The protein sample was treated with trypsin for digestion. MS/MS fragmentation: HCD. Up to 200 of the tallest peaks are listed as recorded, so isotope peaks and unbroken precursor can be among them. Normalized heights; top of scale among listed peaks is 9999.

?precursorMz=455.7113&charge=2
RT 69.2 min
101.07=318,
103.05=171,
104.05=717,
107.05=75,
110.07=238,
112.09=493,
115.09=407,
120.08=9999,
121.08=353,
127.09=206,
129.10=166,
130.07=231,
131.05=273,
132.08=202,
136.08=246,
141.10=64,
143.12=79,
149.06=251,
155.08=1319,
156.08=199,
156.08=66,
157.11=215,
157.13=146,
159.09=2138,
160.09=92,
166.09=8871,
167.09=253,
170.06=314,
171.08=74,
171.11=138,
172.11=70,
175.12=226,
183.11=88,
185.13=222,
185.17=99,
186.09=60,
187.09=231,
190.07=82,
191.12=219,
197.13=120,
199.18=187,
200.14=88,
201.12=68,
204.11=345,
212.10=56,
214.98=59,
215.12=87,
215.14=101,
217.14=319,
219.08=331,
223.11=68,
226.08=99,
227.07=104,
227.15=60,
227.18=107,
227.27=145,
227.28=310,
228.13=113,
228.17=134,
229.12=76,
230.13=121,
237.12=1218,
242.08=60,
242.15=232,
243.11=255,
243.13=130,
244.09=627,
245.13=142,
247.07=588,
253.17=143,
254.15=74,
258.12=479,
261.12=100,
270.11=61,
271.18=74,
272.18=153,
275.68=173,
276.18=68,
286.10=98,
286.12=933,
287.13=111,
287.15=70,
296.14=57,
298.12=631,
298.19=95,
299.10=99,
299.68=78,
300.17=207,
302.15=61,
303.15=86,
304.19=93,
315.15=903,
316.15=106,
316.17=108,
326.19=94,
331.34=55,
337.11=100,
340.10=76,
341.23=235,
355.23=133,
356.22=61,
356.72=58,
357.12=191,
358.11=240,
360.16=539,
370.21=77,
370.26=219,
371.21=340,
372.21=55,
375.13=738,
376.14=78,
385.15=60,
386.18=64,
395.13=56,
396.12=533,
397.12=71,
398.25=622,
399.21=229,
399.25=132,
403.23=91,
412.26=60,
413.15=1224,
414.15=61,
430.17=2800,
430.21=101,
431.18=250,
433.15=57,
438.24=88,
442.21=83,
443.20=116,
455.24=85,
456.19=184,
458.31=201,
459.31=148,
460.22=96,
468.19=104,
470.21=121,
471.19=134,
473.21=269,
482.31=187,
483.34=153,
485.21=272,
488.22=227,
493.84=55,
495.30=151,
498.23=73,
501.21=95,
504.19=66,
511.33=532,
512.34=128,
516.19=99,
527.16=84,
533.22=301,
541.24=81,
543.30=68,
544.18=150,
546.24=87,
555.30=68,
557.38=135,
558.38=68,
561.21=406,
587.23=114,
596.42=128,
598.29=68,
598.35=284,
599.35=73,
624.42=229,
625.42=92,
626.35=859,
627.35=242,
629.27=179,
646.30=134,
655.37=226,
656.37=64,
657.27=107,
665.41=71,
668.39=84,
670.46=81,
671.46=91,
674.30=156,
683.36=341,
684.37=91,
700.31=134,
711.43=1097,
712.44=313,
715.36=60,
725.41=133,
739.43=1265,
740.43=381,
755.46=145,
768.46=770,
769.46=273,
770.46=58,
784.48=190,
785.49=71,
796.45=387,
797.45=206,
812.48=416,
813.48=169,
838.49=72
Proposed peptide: WQDMLAF - probable, 95%
Modified residues: none
Molecular formula: C43H59N9O11S
Theoretical neutral mass: 909.4055 Da
Precursor mass error: +2.8 ppm
Explained intensity: 54%
Bonds covered: 5 of 6
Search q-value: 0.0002
Measured neutral mass: 909.408 Da
Fragment ions: 166.09 (y1), 237.12 (y2), 315.15 (b2), 430.17 (b3), 561.21 (b4), 674.30 (b5), 298.12 (b2-NH3), 413.15 (b3-NH3), 544.18 (b4-NH3), 657.27 (b5-NH3), 287.15 (a2), 533.22 (a4), 646.30 (a5), 157.13 (internal LA-CO), 185.13 (internal LA), 217.14 (internal ML-CO), 219.08 (internal DM-CO), 244.09 (internal QD), 245.13 (internal ML), 247.07 (internal DM), 316.17 (internal MLA), 360.16 (internal DML), 375.13 (internal QDM), 488.22 (internal QDML), 101.07 (immonium Q), 104.05 (immonium M), 120.08 (immonium F), 159.09 (immonium W), 121.08 (immonium F isotope), 160.09 (immonium W isotope), 167.09 (y1 isotope), 316.15 (b2 isotope), 376.14 (internal QDM isotope), 414.15 (b3-NH3 isotope), 431.18 (b3 isotope)